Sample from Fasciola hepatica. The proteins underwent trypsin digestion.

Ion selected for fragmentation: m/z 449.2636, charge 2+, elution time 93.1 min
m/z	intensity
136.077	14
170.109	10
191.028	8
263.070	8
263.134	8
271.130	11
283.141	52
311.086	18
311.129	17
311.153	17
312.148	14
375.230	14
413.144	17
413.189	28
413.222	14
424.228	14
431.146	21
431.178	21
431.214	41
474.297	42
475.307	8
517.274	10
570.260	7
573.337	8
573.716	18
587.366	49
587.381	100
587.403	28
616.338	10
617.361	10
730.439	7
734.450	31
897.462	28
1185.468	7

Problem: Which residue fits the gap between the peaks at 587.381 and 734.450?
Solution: Observed 147.069, residue mass 147.068, matched to phenylalanine (F).

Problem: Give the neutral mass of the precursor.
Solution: 896.513 Da, i.e. (m/z − 1.00728) × 2.

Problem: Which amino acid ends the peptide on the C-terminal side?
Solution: Arginine, R.

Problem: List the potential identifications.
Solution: YFLVSIR [high, 99%]

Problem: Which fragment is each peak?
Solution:
136.077: imm. Y
283.141: a2
375.230: y3
424.228: b3
474.297: y4
587.381: y5
734.450: y6

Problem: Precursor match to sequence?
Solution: theoretical_mz=449.2633; error=+0.7 ppm.

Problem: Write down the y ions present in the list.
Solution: y3, y4, y5 and y6.